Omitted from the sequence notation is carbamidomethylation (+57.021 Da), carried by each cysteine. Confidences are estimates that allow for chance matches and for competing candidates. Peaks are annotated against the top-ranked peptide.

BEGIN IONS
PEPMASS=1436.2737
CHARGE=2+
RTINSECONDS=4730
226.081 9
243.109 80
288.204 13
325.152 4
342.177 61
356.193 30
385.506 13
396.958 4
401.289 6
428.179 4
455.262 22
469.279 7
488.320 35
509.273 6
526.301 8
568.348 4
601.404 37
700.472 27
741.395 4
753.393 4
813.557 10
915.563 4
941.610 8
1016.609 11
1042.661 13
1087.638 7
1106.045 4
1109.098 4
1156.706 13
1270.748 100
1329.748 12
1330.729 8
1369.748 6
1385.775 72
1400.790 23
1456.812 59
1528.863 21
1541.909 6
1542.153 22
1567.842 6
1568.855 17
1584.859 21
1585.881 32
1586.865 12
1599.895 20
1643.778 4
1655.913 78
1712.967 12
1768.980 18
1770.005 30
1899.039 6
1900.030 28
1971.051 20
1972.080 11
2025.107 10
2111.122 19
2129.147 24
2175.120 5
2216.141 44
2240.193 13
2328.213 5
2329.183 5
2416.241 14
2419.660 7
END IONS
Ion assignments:
243.109,b2
601.404,y5
488.320,y4
356.193,b3
700.472,y6
1400.790,y13
1528.863,y14
1599.895,y15
288.204,y2
2240.193,y22-CH4SO
1329.748,y12
1712.967,y16
1016.609,y9
2025.107,y20-CH4SO
226.081,b2-NH3
469.279,b4
1087.638,y10
401.289,y3
915.563,y8
568.348,b5
Call: NQILVQSGTAM[+15.9949]LAQANQATQSVLSLLR (0.99)
Chemical formula: C121H211N37O41S
Calculated mass: 2870.5284 Da
Matched intensity: 31%
Bonds covered: 17 of 26
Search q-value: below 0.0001
Neutral mass: 2870.533 Da
Order taken from the database: N1-Q2, Q6-M11, N16-Q17, Q20-S21, L26-R27

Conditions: Sample details: organism: Treponema phagedenis; material: cell pellet. Proteins were cut into peptides with trypsin. Acquisition was done on Q Exactive.